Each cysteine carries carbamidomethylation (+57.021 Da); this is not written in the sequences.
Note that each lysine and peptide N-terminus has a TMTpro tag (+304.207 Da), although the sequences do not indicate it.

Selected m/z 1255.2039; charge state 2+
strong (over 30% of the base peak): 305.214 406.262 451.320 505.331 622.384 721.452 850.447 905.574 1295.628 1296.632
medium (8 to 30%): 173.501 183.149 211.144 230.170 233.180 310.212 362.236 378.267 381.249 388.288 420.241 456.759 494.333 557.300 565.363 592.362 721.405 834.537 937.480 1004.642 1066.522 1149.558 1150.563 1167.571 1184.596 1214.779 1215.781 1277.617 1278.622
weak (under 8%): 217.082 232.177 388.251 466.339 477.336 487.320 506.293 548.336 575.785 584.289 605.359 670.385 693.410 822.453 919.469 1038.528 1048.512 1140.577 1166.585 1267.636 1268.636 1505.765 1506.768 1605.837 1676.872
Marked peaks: y1+ +K = 451.320 | y2+ +N = 565.363 | y3+ +G = 622.384 | y4+ +V = 721.452 | y5+ +L = 834.537 | y6+ +A = 905.574 | y7+ +V = 1004.642 | y9+ +PL = 1214.779 | b1+ +T = 406.262 | b2+ +V = 505.331 | b3+ +S = 592.362 | b4+ +E = 721.405 | b5+ +E = 850.447 | b6+ +S = 937.480 | b7+ +E = 1066.522 | b8+ +T = 1167.571 | b9+ +Q = 1295.628 | b11+ +PL = 1505.765 | y2-NH3+ = 548.336 | y3-NH3+ = 605.359 | b2-H2O+ = 487.320 | b6-H2O+ = 919.469 | b7-H2O+ = 1048.512 | b8-H2O+ = 1149.558 | b9-H2O+ = 1277.617 | a1+ = 378.267 | a2+ = 477.336 | a4+ = 693.410 | a5+ = 822.453 | a7+ = 1038.528 | a9+ = 1267.636 | PL-CO internal = 183.149 | PL internal = 211.144 | SE internal = 217.082 | PLV internal = 310.212 | PLVA internal = 381.249 | PLVAL internal = 494.333 | cleaved tag = 305.214 | b8-H2O+ 13C = 1150.563 | y9+ 13C = 1215.781 | a9+ 13C = 1268.636 | b9-H2O+ 13C = 1278.622 | b9+ 13C = 1296.632 | b11+ 13C = 1506.768
Rank 1: TVSEESETQPLVALVGNK, probability 0.99
PTMs: only the fixed ones
Monoisotopic mass: 2508.3932 Da
Share of listed intensity explained: 82%
Bonds covered: 16 of 17
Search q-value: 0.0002
Protein match: Ras-related protein Rab-28 (Rab28, P51158)
Position in protein: 113-130
Species: Rattus norvegicus
Order not fixed by the main ion series: P10-L11

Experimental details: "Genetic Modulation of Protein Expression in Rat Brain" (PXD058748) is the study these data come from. The specimen is from Rattus norvegicus. Recorded for this sample: material: whole brain. Digestion enzyme: trypsin. Instrument and fragmentation method: Orbitrap Fusion, HCD.